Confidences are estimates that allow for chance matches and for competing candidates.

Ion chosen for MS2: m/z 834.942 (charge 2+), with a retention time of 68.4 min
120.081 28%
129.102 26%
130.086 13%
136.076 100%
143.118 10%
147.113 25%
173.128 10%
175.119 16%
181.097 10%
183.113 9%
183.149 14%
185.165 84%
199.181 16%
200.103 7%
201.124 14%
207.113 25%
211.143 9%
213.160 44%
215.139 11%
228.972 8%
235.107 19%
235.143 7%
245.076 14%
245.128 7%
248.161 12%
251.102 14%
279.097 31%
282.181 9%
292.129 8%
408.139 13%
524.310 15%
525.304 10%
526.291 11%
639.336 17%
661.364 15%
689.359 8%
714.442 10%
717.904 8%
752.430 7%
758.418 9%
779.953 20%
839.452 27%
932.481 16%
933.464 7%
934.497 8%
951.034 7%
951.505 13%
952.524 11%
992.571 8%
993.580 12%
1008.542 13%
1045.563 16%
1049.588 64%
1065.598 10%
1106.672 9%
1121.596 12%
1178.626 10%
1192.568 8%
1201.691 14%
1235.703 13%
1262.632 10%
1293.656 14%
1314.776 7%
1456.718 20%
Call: LVYDEPISIDYLTK, probability 99%
Molecular formula: C78H121N15O25
Theoretical neutral mass: 1667.8658 Da
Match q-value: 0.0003
Measured neutral mass: 1667.869 Da
Residues whose order the peaks leave open: L1-V2, Y11-L12
Fragment assignments: {"Imm-Y": 136.08, "a(2)": 185.17, "y(9)": 1049.59, "b(2)": 213.16, "YD internal": 279.10, "y(7)": 839.45, "y(1)-H2O": 129.10, "y(1)": 147.11, "y(12)": 1456.72, "y(5)": 639.34, "y(4)": 524.31, "PI-CO internal": 183.15, "y(11)": 1293.66, "IS internal": 201.12, "YD-CO internal": 251.10, "DE internal": 245.08, "y(1)-NH3": 130.09, "YDE internal": 408.14, "y(2)": 248.16, "PISID internal": 526.29, "y(8)": 952.52, "LT internal": 215.14, "y(10)": 1178.63, "y(9)²⁺": 525.30, "IS-CO internal": 173.13, "PI internal": 211.14, "IS-H2O internal": 183.11, "y(6)": 752.43}

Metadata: Conditions of this sample: organism: Metallosphaera javensis; material: whole cells; treatment: none (host monoculture). The sample was digested using trypsin. These are HCD spectra acquired on Orbitrap Exploris 480.